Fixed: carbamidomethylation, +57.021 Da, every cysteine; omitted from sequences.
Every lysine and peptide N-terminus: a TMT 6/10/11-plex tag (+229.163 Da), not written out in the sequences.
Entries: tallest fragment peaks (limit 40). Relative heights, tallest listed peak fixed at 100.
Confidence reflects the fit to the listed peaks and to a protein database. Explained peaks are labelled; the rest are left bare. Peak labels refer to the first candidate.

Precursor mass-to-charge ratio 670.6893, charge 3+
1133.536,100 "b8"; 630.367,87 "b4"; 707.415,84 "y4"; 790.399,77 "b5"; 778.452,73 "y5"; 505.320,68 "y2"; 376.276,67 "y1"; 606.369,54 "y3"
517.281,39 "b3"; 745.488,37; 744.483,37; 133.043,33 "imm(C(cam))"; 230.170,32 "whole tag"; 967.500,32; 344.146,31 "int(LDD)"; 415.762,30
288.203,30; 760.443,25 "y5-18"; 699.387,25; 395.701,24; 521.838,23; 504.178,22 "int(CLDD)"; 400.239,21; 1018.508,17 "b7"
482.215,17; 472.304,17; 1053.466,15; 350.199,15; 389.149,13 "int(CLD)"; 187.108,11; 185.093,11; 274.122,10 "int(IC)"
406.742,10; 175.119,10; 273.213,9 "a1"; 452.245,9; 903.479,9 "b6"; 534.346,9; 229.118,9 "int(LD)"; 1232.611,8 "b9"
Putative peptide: ASEICLDDVATTEK
Confidence: very high
Molecular formula: C79[13C]8H146N18[15N]2O31S; Calculated mass: 2009.0393 Da; Mass error: +3.4 ppm; Share of listed intensity explained: 69%; Backbone bonds with an ion: 11 of 13; Organism: Rattus norvegicus; Order not fixed by the main ion series: A1-E3

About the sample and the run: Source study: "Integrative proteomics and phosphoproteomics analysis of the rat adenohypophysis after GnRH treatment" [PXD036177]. Organism of origin: Rattus norvegicus. Sample conditions: material: adenohypophysis; multiplexed conditions: negative control and GnRH (gonadorelin) treated. The protease here was trypsin. For these measurements the instrument was Q Exactive HF and fragmentation was done by HCD.